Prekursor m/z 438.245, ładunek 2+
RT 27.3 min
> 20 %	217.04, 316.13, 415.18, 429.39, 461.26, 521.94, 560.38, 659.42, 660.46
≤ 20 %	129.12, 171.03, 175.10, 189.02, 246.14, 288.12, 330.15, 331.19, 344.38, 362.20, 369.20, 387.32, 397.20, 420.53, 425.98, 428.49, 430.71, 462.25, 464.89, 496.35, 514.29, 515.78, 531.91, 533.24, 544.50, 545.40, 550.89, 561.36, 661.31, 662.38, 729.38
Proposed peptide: TDVVVNTK 99%
Elemental formula: C37H66N10O14 | Theoretical neutral mass: 874.4760 Da | Matched intensity: 76% | Bonds covered: 5 of 7 | Protein: Beta sliding clamp (HNR31_001099, A0A7W0BZP6) | Residues: 262-269 | Organism: Thermaerobacillus caldiproteolyticus | Residues whose order the peaks leave open: T1-D2, N6-T7
Explained peaks:
* 362.20 = y3+
* 461.26 = y4+
* 560.38 = y5+
* 659.42 = y6+
* 217.04 = b2+
* 316.13 = b3+
* 415.18 = b4+
* 514.29 = b5+
* 729.38 = b7+
* 129.12 = y1-H2O+
* 397.20 = b4-H2O+
* 496.35 = b5-H2O+
* 189.02 = a2+
* 288.12 = a3+
* 429.39 = precursor-H2O++
* 462.25 = y4+ iso1
* 561.36 = y5+ iso1
* 660.46 = y6+ iso1

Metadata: Derived from Thermaerobacillus caldiproteolyticus. Conditions of this sample: strain: 1A02591; material: culture supernatant (secretome); medium: casein medium (0.3% casein, 0.2% yeast extract, artificial seawater, pH 7.5); time: 12 h growth at 55°C; extract: TCA/acetone precipitated proteins, trypsin digest; genome: JAEILW000000000. The protein sample was treated with trypsin for digestion. Acquisition details: instrument LTQ Orbitrap Elite, fragmentation CID. Fragment m/z values are accurate only to about 0.5.